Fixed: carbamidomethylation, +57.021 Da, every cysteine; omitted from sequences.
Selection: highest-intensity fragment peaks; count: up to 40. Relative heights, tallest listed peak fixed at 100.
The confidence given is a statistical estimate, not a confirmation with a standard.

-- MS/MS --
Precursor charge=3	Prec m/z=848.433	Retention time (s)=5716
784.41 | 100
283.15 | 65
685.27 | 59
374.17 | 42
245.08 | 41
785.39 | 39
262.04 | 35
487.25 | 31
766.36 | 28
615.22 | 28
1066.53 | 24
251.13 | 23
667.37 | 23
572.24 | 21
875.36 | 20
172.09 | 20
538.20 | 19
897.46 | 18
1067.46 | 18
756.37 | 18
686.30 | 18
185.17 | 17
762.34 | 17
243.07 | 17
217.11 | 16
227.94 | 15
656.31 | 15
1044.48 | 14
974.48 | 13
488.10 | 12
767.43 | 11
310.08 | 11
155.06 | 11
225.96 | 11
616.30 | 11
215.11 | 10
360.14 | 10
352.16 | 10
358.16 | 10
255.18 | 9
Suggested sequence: LHTDAFVPGQPFELQFLVLENE
Estimated confidence: high, 90%
Formula: C119H175N27O35; Calculated mass: 2542.2744 Da; Neutral mass: 2542.277 Da; Peptide ends: one end was not made by the enzyme; Order not shown by the fragments: L1-H2, D4-A5, P8-Q10, P11-F12, E13-E20, N21-E22
Ion assignments: y2-NH3 245.08, b2 251.13, y2 262.04, b3 352.16, b5 538.20, b12++ 656.31, b6-H2O 667.37, b6 685.27, b6 13C 686.30, a7 756.37, b7-H2O 766.36, b7-H2O 13C 767.43, b7 784.41, b7 13C 785.39, y8-NH3 974.48, b10 1066.53, b10 13C 1067.46

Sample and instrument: Proteolytic enzyme: trypsin. MS2 fragmentation method: HCD. MS2 resolution: low (0.5 m/z tolerance).